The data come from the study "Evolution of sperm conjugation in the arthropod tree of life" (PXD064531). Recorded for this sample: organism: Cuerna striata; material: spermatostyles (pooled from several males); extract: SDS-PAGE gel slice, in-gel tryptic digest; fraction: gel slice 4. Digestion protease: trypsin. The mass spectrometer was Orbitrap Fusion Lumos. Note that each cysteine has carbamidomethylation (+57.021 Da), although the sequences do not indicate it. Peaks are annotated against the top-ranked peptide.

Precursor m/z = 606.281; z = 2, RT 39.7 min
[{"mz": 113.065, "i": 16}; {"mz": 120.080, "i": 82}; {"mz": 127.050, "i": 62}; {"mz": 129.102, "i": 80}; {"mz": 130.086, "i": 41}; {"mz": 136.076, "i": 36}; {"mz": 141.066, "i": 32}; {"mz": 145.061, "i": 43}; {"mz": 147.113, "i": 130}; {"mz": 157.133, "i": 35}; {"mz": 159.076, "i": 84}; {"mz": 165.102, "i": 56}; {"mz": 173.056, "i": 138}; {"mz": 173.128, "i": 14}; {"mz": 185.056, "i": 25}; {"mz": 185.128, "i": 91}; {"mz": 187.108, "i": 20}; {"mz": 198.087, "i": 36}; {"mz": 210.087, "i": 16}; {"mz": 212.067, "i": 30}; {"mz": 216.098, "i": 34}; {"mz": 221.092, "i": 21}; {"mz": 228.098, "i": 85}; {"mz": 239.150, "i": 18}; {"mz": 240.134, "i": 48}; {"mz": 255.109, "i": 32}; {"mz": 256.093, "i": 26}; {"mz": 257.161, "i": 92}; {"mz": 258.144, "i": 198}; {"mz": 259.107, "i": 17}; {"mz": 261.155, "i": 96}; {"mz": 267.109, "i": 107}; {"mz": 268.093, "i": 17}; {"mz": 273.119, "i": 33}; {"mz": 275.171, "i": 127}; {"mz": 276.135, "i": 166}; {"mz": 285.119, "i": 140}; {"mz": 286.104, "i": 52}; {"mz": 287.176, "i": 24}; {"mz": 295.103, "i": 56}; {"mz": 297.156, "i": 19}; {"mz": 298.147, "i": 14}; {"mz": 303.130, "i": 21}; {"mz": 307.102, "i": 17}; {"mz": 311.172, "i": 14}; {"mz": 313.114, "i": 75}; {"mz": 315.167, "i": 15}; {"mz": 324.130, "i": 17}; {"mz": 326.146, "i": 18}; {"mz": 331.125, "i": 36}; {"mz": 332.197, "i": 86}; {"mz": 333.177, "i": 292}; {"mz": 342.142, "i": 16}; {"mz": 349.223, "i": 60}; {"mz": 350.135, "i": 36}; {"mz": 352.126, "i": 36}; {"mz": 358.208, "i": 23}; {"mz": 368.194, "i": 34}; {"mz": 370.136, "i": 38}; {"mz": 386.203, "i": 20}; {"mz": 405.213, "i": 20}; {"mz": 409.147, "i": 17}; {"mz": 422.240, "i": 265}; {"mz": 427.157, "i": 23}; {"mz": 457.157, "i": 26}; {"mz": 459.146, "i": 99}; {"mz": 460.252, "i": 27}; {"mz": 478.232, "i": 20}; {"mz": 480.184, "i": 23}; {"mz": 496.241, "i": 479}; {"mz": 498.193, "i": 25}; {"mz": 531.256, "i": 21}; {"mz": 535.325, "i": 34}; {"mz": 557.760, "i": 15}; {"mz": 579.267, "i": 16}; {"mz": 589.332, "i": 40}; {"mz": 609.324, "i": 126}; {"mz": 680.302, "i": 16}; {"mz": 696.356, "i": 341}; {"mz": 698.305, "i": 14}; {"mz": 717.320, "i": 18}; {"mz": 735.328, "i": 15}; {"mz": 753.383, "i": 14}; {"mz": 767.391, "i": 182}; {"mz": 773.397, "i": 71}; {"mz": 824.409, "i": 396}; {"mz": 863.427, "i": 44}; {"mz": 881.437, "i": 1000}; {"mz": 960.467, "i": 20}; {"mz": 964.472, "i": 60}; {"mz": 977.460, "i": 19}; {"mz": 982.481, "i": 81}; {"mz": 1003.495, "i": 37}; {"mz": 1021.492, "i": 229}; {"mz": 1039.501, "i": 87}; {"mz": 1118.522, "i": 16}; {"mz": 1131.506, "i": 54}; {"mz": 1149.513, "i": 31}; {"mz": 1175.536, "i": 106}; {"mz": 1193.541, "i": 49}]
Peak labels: 147.113 y1 +K, 333.177 y3 +GE, 496.241 y4 +Y, 609.324 y5 +I, 696.356 y6 +S, 767.391 y7 +A, 824.409 y8 +G, 881.437 y9 +G, 982.481 y10 +T, 1039.501 y11 +G, 173.056 b2 +GD, 331.125 b4 +GT, 129.102 y1-H2O, 130.086 y1-NH3, 258.144 y2-H2O, 315.167 y3-H2O, 478.232 y4-H2O, 863.427 y9-H2O, 964.472 y10-H2O, 1021.492 y11-H2O, 212.067 b3-H2O, 313.114 b4-H2O, 370.136 b5-H2O, 427.157 b6-H2O, 498.193 b7-H2O, 698.305 b9-H2O, 145.061 a2, 303.130 a4, 141.066 int(GT-H2O), 159.076 int(GT), 198.087 int(GTG-H2O), 216.098 int(GTG), 221.092 int(YG), 273.119 int(GTGG), 350.135 int(YGE), 136.076 Y immonium
Call: GDGTGGASIYGEK
Est. probability: 0.99
Formula: C50H78N14O21; Intensity explained: 61%; Bond coverage: 10 of 12